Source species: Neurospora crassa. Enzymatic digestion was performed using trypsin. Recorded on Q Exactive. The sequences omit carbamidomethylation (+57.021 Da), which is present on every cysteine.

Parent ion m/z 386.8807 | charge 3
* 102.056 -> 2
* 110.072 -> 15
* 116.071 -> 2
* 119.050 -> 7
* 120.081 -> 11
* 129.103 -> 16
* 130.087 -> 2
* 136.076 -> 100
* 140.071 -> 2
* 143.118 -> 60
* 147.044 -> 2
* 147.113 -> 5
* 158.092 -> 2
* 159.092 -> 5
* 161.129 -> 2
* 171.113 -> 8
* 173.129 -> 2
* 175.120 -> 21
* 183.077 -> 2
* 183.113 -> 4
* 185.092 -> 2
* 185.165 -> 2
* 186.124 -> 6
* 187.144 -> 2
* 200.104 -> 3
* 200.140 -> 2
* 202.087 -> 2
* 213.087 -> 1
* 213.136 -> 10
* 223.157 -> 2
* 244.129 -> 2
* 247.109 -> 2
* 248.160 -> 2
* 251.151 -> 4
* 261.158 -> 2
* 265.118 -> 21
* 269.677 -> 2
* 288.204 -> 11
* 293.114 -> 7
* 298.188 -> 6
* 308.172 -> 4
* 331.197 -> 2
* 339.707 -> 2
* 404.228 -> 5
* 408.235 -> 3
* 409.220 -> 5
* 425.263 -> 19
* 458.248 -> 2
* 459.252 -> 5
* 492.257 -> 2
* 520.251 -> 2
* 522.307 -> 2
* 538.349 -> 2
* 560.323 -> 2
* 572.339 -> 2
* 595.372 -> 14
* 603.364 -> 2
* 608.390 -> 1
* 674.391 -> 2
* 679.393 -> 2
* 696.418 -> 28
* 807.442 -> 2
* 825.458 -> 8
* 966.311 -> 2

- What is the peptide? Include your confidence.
  GLYETGLHIR
Conf.: 0.99

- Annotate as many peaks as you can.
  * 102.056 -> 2 [immonium E]
* 110.072 -> 15 [immonium H]
* 116.071 -> 2 [none]
* 119.050 -> 7 [none]
* 120.081 -> 11 [none]
* 129.103 -> 16 [none]
* 130.087 -> 2 [none]
* 136.076 -> 100 [immonium Y]
* 140.071 -> 2 [none]
* 143.118 -> 60 [a2]
* 147.044 -> 2 [none]
* 147.113 -> 5 [none]
* 158.092 -> 2 [y1-17]
* 159.092 -> 5 [none]
* 161.129 -> 2 [none]
* 171.113 -> 8 [b2]
* 173.129 -> 2 [none]
* 175.120 -> 21 [y1]
* 183.077 -> 2 [none]
* 183.113 -> 4 [none]
* 185.092 -> 2 [none]
* 185.165 -> 2 [none]
* 186.124 -> 6 [none]
* 187.144 -> 2 [none]
* 200.104 -> 3 [none]
* 200.140 -> 2 [none]
* 202.087 -> 2 [none]
* 213.087 -> 1 [none]
* 213.136 -> 10 [y3^2+]
* 223.157 -> 2 [internal-LH-28]
* 244.129 -> 2 [none]
* 247.109 -> 2 [none]
* 248.160 -> 2 [none]
* 251.151 -> 4 [internal-LH]
* 261.158 -> 2 [none]
* 265.118 -> 21 [internal-YE-28]
* 269.677 -> 2 [y4^2+]
* 288.204 -> 11 [y2]
* 293.114 -> 7 [internal-YE]
* 298.188 -> 6 [y5^2+]
* 308.172 -> 4 [internal-GLH]
* 331.197 -> 2 [none]
* 339.707 -> 2 [y6-18^2+]
* 404.228 -> 5 [y7-18^2+]
* 408.235 -> 3 [y3-17]
* 409.220 -> 5 [internal-TGLH]
* 425.263 -> 19 [y3]
* 458.248 -> 2 [none]
* 459.252 -> 5 [none]
* 492.257 -> 2 [none]
* 520.251 -> 2 [none]
* 522.307 -> 2 [none]
* 538.349 -> 2 [y4]
* 560.323 -> 2 [none]
* 572.339 -> 2 [none]
* 595.372 -> 14 [y5]
* 603.364 -> 2 [none]
* 608.390 -> 1 [none]
* 674.391 -> 2 [none]
* 679.393 -> 2 [y6-17]
* 696.418 -> 28 [y6]
* 807.442 -> 2 [y7-18]
* 825.458 -> 8 [y7]
* 966.311 -> 2 [none]

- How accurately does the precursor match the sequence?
  By calculation the m/z is 386.8804, which means an error of +0.8 ppm.

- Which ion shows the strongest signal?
  What appears at m/z 136.076 is immonium Y, namely the immonium ion of tyrosine.

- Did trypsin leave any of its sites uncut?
  No missed sites.